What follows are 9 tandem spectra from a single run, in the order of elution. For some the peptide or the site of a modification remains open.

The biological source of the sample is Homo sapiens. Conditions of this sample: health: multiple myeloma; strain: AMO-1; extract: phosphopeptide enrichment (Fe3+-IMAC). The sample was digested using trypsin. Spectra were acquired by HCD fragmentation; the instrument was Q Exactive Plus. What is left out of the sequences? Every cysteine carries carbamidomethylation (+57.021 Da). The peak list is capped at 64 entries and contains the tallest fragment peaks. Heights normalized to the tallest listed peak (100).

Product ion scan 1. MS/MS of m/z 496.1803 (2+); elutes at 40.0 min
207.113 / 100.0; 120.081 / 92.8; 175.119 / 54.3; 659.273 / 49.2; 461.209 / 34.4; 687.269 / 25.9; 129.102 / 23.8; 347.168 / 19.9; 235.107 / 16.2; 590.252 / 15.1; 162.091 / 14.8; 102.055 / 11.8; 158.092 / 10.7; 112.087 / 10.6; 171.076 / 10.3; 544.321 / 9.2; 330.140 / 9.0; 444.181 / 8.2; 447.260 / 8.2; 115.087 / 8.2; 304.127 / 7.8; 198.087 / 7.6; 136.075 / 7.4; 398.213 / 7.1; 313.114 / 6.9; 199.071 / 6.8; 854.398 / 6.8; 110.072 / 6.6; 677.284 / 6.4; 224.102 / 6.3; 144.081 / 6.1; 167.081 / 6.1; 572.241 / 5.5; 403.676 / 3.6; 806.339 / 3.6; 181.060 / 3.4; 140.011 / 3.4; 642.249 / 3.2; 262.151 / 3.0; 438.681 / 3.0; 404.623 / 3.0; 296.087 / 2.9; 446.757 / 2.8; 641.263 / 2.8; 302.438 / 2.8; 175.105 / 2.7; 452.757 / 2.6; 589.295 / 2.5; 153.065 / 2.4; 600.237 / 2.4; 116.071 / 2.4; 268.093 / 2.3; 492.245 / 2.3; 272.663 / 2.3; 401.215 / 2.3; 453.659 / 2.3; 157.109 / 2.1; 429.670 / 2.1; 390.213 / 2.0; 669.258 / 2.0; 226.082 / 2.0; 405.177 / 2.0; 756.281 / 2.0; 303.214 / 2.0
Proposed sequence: SFS[Phospho]ENGDR (very high)
Bonds covered: 5 of 7
Precursor neutral mass: 990.346 Da
Residues the ladder does not order: S1-F2, G6-D7
Peak assignments:
- 102.055: immonium E
- 112.087: immonium R-17
- 120.081: immonium F
- 157.109: y(1)-18
- 158.092: y(1)-17
- 175.119: y(1)
- 207.113: a(2)
- 235.107: b(2)
- 304.127: b(3)-98
- 330.140: y(3)-17
- 347.168: y(3)
- 403.676: y(7)-98^2+
- 444.181: y(4)-17
- 461.209: y(4)
- 572.241: y(5)-18
- 590.252: y(5)
- 659.273: y(6)-98
- 806.339: y(7)-98

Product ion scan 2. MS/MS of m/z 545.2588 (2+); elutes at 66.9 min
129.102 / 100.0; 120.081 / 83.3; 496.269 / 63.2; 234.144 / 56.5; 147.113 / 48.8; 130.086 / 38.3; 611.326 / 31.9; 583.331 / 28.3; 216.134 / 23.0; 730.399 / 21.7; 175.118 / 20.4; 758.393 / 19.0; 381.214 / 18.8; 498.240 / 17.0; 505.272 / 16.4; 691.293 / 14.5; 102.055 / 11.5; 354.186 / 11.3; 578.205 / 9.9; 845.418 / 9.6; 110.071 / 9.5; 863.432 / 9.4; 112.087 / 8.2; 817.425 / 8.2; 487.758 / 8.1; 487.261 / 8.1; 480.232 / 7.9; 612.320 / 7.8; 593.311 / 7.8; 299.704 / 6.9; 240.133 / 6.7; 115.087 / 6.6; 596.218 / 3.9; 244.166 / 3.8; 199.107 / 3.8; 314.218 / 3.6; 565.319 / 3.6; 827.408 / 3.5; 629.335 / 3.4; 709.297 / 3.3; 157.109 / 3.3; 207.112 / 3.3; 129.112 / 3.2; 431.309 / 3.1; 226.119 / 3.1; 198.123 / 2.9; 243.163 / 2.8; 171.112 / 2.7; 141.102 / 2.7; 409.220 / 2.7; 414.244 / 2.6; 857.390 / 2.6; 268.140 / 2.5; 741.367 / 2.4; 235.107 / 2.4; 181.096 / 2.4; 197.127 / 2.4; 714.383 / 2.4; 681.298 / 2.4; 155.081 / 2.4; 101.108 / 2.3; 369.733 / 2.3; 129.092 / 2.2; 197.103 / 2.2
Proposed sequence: RGAS[Phospho]GSIFSK (very high)
Bonds covered: 4 of 9
Precursor neutral mass: 1088.503 Da
Residues the ladder does not order: R1-S6
Peak assignments:
- 101.108: immonium K
- 112.087: immonium R-17
- 120.081: immonium F
- 129.102: y(1)-18
- 129.112: a(1)
- 130.086: y(1)-17
- 147.113: y(1)
- 197.103: b(2)-17
- 207.112: internal FS-28
- 216.134: y(2)-18
- 234.144: y(2)
- 235.107: internal FS
- 268.140: b(3)-17
- 354.186: b(4)-98
- 381.214: y(3)
- 496.269: parent-98^2+
- 498.240: b(6)-98
- 578.205: b(6)-18
- 596.218: b(6)
- 611.326: b(7)-98
- 691.293: b(7)-18
- 709.297: b(7)
- 758.393: b(8)-98
- 845.418: b(9)-98

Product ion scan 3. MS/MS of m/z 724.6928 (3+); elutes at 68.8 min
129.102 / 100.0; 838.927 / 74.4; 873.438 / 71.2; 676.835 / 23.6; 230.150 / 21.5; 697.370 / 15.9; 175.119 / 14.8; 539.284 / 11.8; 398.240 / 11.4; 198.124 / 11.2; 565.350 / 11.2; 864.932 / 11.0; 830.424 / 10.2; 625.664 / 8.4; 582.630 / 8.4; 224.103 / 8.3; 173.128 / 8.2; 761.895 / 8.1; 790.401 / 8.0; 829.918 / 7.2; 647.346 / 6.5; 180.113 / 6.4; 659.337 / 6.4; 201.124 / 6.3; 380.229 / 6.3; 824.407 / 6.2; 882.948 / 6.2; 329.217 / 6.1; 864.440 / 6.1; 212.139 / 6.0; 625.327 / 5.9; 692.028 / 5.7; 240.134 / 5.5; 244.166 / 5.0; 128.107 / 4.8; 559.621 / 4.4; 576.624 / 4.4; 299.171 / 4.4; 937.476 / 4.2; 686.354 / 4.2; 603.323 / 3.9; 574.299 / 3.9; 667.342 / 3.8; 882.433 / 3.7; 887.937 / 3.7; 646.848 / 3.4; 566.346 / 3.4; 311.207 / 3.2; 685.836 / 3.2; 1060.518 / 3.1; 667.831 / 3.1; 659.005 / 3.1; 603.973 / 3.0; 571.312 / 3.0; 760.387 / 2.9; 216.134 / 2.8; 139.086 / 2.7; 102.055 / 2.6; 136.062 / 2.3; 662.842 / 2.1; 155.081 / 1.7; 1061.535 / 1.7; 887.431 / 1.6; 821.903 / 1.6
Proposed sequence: VTKS[Phospho]PGETSKPRPFAGGGYR (very high)
Bonds covered: 11 of 19
Precursor neutral mass: 2171.057 Da
Residues the ladder does not order: V1-T2, P11-R12, P13-Y19
Peak assignments:
- 102.055: immonium E
- 155.081: internal PG
- 173.128: a(2)
- 175.119: y(1)
- 198.124: internal SK-18
- 201.124: b(2)
- 212.139: internal TK-18
- 216.134: internal SK
- 230.150: internal TK
- 311.207: b(3)-18
- 329.217: b(3)
- 398.240: b(4)-98
- 539.284: y(10)^2+
- 603.323: y(11)^2+
- 646.848: y(12)^2+
- 692.028: parent-98^3+
- 697.370: y(13)^2+
- 761.895: y(14)^2+
- 790.401: y(15)^2+
- 824.407: y(8)
- 829.918: y(16)-18^2+
- 830.424: y(16)-17^2+
- 838.927: y(16)^2+
- 873.438: y(17)-98^2+
- 937.476: y(18)-98^2+
- 1060.518: y(10)-17

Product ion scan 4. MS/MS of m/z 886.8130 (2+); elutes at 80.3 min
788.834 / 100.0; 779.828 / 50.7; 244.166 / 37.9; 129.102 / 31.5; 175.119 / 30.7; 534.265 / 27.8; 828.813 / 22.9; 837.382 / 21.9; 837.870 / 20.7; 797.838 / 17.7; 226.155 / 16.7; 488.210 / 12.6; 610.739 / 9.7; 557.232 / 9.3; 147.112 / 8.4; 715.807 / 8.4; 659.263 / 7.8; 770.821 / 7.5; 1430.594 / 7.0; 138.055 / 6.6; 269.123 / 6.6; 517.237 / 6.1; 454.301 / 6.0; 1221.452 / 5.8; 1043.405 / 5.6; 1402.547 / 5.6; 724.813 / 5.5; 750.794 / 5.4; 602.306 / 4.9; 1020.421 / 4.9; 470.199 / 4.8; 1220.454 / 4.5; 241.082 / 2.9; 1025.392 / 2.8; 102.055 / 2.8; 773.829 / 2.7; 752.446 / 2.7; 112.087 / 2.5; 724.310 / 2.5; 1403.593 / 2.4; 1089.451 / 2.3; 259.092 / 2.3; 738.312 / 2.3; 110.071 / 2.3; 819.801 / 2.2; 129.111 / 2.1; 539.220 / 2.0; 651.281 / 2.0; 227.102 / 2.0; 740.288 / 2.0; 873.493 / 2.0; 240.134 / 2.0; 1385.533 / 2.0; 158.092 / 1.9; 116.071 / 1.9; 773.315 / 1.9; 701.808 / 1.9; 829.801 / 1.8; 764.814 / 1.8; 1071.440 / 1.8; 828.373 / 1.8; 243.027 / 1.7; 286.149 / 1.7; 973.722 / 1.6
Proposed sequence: ERSDS[Phospho]GGS[Phospho]SSEPFDR (moderate); ERSDS[Phospho]GGSSS[Phospho]EPFDR (very low); ERSDS[Phospho]GGSS[Phospho]SEPFDR (very low)
The doubt is over which residue is modified.
Precursor neutral mass: 1771.611 Da
Peak assignments (top candidate):
- 102.055: a(1)
- 112.087: immonium R-17
- 158.092: y(1)-17
- 175.119: y(1)
- 269.123: b(2)-17
- 286.149: b(2)
- 470.199: b(4)-18
- 488.210: b(4)
- 517.237: y(4)-17
- 534.265: y(4)
- 557.232: b(5)-98
- 837.382: y(7)

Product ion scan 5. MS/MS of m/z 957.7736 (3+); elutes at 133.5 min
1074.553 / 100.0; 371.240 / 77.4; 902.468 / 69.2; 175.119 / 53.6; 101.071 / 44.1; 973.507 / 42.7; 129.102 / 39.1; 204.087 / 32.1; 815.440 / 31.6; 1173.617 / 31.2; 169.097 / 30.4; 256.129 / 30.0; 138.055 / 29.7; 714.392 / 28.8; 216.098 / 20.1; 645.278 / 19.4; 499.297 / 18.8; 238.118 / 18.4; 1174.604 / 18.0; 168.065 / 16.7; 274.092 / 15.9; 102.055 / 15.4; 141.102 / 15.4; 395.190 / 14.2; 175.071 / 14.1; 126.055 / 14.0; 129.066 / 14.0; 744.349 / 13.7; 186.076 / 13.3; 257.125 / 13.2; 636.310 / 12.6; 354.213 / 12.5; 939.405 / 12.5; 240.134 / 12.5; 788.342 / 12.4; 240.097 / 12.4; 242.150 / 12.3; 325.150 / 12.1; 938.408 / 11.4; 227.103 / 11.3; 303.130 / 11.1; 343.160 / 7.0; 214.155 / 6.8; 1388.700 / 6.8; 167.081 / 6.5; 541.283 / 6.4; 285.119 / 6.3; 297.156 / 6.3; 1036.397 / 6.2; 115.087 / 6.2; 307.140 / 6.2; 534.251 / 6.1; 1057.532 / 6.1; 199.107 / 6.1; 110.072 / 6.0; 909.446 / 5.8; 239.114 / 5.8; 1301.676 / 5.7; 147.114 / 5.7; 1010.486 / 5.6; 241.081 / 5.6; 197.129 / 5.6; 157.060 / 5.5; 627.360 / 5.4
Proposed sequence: QLSTSSDS[Phospho]PAPASSSSQVTASTSQQPVR (very low); QLS[Phospho]TSSDSPAPASSSSQVTASTSQQPVR (very low); QLSTS[Phospho]SDSPAPASSSSQVTASTSQQPVR (very low); QLSTSS[Phospho]DSPAPASSSSQVTASTSQQPVR (very low)
The doubt is over which residue is modified.
Precursor neutral mass: 2870.299 Da
Peak assignments (top candidate):
- 101.071: a(1)
- 141.102: internal PA-28
- 157.060: internal SS-18
- 169.097: internal PA
- 175.071: internal SS
- 175.119: y(1)
- 197.129: internal PV
- 214.155: a(2)
- 216.098: internal SQ
- 238.118: internal PAS-18
- 240.134: internal APA
- 242.150: b(2)
- 256.129: internal PAS
- 257.125: internal QQ
- 285.119: internal SSQ-18
- 303.130: internal SSQ
- 343.160: internal PASS
- 354.213: y(3)-17
- 371.240: y(3)
- 499.297: y(4)
- 627.360: y(5)
- 714.392: y(6)
- 788.342: b(8)-98
- 815.440: y(7)
- 902.468: y(8)
- 909.446: y(18)^2+
- 973.507: y(9)
- 1036.397: b(10)-18
- 1057.532: y(10)-17
- 1074.553: y(10)
- 1173.617: y(11)
- 1301.676: y(12)
- 1388.700: y(13)

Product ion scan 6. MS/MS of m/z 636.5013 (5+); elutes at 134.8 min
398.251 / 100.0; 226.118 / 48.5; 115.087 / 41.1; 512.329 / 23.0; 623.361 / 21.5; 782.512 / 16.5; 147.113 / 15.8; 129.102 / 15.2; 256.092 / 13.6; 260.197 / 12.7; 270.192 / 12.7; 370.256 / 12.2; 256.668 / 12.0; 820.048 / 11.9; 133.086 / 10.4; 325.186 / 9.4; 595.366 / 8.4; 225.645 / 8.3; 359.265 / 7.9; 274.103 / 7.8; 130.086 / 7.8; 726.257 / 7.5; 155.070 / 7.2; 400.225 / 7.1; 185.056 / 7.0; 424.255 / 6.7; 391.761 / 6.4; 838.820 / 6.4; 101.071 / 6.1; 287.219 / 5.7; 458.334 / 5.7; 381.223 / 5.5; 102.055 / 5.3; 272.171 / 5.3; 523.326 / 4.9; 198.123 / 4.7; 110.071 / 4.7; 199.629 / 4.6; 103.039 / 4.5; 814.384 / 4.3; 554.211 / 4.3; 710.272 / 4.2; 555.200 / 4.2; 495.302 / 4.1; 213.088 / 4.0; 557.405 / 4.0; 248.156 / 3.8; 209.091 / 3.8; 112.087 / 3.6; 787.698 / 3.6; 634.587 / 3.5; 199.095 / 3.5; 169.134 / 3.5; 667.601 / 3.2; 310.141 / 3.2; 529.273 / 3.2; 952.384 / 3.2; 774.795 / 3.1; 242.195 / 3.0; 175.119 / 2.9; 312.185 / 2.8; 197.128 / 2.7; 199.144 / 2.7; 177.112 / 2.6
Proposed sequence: RIQPQPPDEDGDHS[Phospho]DKEDEQPQVVVLK (high)
Bonds covered: 10 of 26
Precursor neutral mass: 3177.470 Da
Residues the ladder does not order: R1-I2, P6-Q20, P21-Q22
Peak assignments:
- 101.071: immonium Q
- 102.055: immonium E
- 110.071: immonium H
- 112.087: immonium R-17
- 129.102: y(1)-18
- 130.086: y(1)-17
- 147.113: y(1)
- 198.123: internal QP-28
- 199.144: internal VV
- 199.629: b(3)^2+
- 213.088: internal PD
- 226.118: internal QP
- 242.195: a(2)
- 248.156: b(4)^2+
- 260.197: y(2)
- 270.192: b(2)
- 310.141: internal PPD
- 312.185: b(5)^2+
- 325.186: internal PQV
- 359.265: y(3)
- 370.256: a(3)
- 381.223: b(3)-17
- 391.761: y(7)^2+
- 398.251: b(3)
- 424.255: internal PQVV
- 458.334: y(4)
- 495.302: b(4)
- 523.326: internal PQVVV
- 554.211: internal PPDED
- 557.405: y(5)
- 595.366: a(5)
- 623.361: b(5)
- 782.512: y(7)

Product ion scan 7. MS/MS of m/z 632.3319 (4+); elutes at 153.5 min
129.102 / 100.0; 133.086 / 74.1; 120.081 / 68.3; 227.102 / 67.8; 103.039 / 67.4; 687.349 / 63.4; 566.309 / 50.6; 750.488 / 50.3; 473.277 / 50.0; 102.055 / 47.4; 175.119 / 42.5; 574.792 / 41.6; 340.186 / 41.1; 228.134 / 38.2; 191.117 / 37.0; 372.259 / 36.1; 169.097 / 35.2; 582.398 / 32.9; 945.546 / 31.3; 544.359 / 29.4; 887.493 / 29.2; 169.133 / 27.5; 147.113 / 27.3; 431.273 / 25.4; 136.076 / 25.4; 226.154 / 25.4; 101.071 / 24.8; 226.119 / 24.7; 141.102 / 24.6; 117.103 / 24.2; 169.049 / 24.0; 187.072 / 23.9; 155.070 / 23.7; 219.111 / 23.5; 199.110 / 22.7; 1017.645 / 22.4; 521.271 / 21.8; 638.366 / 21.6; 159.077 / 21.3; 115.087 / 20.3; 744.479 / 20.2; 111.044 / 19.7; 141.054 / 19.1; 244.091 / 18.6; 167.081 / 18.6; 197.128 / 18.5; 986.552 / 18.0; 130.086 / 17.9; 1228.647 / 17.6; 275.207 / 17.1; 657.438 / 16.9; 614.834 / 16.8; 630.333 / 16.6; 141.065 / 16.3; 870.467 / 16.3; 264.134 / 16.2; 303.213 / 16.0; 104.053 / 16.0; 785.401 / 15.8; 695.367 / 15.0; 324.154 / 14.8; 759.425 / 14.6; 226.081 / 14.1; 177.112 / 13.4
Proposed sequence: VQKS[Phospho]PPEPEIINQVQQNELKK (high)
Bonds covered: 7 of 20
Precursor neutral mass: 2525.298 Da
Residues the ladder does not order: V1-Q2, K3-I11, N12-Q13, Q16-L19
Peak assignments:
- 101.071: immonium Q
- 102.055: immonium E
- 129.102: y(1)-18
- 130.086: y(1)-17
- 147.113: y(1)
- 228.134: b(2)
- 275.207: y(2)
- 614.834: y(10)^2+
- 759.425: y(6)
- 870.467: y(7)-17
- 887.493: y(7)
- 986.552: y(8)

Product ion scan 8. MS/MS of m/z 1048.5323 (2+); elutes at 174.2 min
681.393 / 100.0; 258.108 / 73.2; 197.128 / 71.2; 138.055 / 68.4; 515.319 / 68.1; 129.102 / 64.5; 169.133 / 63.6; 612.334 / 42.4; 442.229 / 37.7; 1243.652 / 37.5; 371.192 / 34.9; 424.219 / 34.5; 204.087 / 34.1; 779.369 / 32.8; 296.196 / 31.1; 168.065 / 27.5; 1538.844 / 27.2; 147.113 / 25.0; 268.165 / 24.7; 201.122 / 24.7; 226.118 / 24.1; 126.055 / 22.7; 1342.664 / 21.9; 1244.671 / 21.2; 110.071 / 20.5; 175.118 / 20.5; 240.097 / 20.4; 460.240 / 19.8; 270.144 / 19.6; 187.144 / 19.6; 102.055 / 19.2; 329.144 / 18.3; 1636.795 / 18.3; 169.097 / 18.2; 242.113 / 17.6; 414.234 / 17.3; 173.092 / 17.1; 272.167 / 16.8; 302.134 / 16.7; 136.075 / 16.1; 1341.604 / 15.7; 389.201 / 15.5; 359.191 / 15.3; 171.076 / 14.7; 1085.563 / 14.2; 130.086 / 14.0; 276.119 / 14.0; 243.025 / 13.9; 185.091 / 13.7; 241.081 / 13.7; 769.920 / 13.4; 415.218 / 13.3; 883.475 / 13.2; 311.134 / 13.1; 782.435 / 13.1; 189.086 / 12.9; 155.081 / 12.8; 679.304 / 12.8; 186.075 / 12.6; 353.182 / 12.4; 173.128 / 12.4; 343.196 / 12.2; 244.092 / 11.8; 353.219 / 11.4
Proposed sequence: TSSLAPVVGTTTTTPS[Phospho]PSAIK (very high)
Bonds covered: 7 of 20
Precursor neutral mass: 2095.050 Da
Residues the ladder does not order: T1-S2, P6-T14, P15-S16, P17-I20
Peak assignments:
- 129.102: y(1)-18
- 130.086: y(1)-17
- 147.113: y(1)
- 171.076: b(2)-18
- 189.086: b(2)
- 258.108: b(3)-18
- 268.165: internal APV
- 276.119: b(3)
- 296.196: internal PVV
- 353.219: internal PVVG
- 359.191: internal SSLA
- 371.192: b(4)-18
- 389.201: b(4)
- 442.229: b(5)-18
- 460.240: b(5)
- 515.319: y(5)
- 681.393: y(7)-98
- 769.920: y(16)-98^2+
- 779.369: y(7)
- 782.435: y(8)-98
- 883.475: y(9)-98
- 1243.652: y(13)-98
- 1538.844: y(16)-98
- 1636.795: y(16)

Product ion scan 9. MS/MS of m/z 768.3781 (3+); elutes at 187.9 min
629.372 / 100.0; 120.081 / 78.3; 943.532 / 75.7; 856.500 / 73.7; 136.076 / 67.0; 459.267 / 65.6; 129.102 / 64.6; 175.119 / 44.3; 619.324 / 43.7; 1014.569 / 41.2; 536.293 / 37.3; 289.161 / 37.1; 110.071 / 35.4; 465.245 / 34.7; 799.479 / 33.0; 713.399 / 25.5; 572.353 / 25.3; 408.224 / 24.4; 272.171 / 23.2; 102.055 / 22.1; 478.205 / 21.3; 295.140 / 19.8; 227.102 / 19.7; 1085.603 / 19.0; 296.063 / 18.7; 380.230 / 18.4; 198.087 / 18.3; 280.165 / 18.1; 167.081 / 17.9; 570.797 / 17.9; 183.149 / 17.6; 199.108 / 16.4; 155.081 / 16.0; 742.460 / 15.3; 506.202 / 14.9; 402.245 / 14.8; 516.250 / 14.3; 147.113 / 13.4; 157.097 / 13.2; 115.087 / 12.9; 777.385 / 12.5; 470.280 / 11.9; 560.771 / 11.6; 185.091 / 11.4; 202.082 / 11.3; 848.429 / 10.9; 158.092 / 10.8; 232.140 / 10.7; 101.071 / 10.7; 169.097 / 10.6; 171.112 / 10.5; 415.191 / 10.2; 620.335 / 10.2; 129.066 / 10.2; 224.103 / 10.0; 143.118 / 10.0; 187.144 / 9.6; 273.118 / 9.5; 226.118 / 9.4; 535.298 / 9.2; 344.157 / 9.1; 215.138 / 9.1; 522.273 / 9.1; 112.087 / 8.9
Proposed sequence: GAS[Phospho]PLGPGSAAGSGAAASGGLGLGLGGR (very high)
Bonds covered: 16 of 27
Precursor neutral mass: 2302.112 Da
Residues the ladder does not order: G1-A2, P4-L5, G6-A15
Peak assignments:
- 101.071: a(2)
- 112.087: immonium R-17
- 129.066: b(2)
- 143.118: internal LG-28
- 155.081: internal GP
- 158.092: y(1)-17
- 171.112: internal LG
- 175.119: y(1)
- 198.087: b(3)-98
- 202.082: internal GSG
- 232.140: y(2)
- 273.118: internal AGSG
- 289.161: y(3)
- 295.140: b(4)-98
- 296.063: b(3)
- 402.245: y(4)
- 408.224: b(5)-98
- 459.267: y(5)
- 465.245: b(6)-98
- 478.205: a(5)
- 506.202: b(5)
- 572.353: y(6)
- 619.324: b(8)-98
- 629.372: y(7)
- 742.460: y(8)
- 777.385: b(10)-98
- 799.479: y(9)
- 848.429: b(11)-98
- 856.500: y(10)
- 943.532: y(11)
- 1014.569: y(12)
- 1085.603: y(13)